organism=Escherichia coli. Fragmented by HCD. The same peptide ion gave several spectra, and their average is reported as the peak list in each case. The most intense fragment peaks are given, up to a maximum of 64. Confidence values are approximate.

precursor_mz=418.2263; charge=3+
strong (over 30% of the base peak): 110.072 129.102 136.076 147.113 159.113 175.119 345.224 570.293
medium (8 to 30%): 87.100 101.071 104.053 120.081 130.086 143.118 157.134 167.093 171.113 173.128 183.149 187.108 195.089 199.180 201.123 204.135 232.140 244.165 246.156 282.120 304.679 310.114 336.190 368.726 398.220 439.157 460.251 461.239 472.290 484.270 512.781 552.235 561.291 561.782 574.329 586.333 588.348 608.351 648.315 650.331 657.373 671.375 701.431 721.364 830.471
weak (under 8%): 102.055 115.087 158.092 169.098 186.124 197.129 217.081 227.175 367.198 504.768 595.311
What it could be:
1. IN[Deamidated]GHEIKDVAR (prob. 99%)
Mods: deamidation on N2
Bonds covered: 10 of 10
Organism: Escherichia coli
Residues whose order the peaks leave open: none
Identified fragments:
ion	m/z
E immonium	102.055
H immonium	110.072
y1-NH3	158.092
y1	175.119
a2	201.123
y2	246.156
internal N[Deamidated]GH	310.114
y3	345.224
internal N[Deamidated]GHE	439.157
y4	460.251
y8 2+	484.270
y9 2+	512.781
y10-H2O 2+	561.291
y10-NH3 2+	561.782
y10 2+	570.293
y5	588.348
y6	701.431
y7	830.471